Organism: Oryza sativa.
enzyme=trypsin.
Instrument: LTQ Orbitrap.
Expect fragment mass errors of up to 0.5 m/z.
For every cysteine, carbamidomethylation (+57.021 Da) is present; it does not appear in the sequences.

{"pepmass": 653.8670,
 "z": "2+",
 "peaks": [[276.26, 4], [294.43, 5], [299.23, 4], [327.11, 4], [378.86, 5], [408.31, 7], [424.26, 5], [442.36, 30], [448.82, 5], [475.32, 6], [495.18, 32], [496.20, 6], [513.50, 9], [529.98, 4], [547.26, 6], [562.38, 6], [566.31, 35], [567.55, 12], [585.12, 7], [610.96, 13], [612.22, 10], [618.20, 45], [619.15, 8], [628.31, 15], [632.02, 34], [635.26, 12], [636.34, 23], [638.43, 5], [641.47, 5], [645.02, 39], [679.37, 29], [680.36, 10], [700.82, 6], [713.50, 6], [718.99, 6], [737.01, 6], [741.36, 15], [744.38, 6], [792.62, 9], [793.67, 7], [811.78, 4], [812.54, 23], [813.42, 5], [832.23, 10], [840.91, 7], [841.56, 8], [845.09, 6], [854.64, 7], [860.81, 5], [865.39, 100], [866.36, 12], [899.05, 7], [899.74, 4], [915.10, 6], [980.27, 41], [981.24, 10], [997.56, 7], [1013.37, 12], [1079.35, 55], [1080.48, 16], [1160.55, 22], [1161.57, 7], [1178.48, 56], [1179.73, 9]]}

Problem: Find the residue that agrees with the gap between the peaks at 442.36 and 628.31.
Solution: With a residue mass of 186.08, tryptophan (W) matches the gap of 185.95.

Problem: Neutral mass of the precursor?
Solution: 1305.719 Da, the result of (m/z minus 1.00728) times 2.

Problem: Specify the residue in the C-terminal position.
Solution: Residue: lysine (K).

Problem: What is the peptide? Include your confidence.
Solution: KVVDWLASNFK - 0.99

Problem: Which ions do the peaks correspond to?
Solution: 299.23: a3 | 327.11: b3 | 408.31: y3 | 442.36: b4 | 495.18: y4 | 496.20: y4 iso1 | 566.31: y5 | 628.31: b5 | 645.02: prec-H2O^2 | 679.37: y6 | 680.36: y6 iso1 | 741.36: b6 | 812.54: b7 | 813.42: b7 iso1 | 865.39: y7 | 866.36: y7 iso1 | 980.27: y8 | 981.24: y8 iso1 | 1013.37: b9 | 1079.35: y9 | 1080.48: y9 iso1 | 1160.55: b10 | 1178.48: y10